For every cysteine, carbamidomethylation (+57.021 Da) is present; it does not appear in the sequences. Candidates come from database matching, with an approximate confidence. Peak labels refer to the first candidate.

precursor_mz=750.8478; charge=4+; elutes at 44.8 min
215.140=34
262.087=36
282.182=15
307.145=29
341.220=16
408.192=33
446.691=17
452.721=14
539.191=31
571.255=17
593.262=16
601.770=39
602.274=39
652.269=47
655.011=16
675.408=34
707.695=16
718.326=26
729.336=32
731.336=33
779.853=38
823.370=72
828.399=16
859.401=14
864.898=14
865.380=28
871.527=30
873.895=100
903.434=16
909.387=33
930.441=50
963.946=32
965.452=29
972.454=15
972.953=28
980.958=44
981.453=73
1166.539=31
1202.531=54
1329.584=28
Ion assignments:
307.15 y2+ +CK
408.19 y3+ +T
571.26 y4+ +Y
828.40 y6+ +KE
965.45 y7+ +H
1166.54 y9+ +NS
1329.58 y10+ +Y
729.34 y11++ +Q
779.85 y12++ +T
823.37 y13++ +S
873.90 y14++ +T
930.44 y15++ +L
980.96 y16++ +T
859.40 y22+++
262.09 b2+ +CT
539.19 b4+ +YN
652.27 b5+ +L
864.90 y14-H2O++
865.38 y14-NH3++
972.45 y16-NH3++
909.39 b8-H2O+
215.14 internal TL
972.95 y16-NH3++ 13C
981.45 y16++ 13C
Best hit: CTYNLSSTLTLTSTQYNSHKEYTCK (0.99)
Modifications: only the fixed ones; Molecular formula: C127H198N34O46S2; Error: -0.7 ppm; Matched intensity: 68%; Backbone bonds with an ion: 17 of 24; Precursor neutral mass: 2999.362 Da; Cleavage: one end was not made by the enzyme

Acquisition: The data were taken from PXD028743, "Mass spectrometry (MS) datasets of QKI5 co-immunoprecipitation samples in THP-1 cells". Species: Homo sapiens. Experimental condition: strain: THP-1; material: nuclear lysate; treatment: IgG control immunoprecipitation. The proteins had been digested by trypsin. MS2 spectra: HCD, acquired on Q Exactive.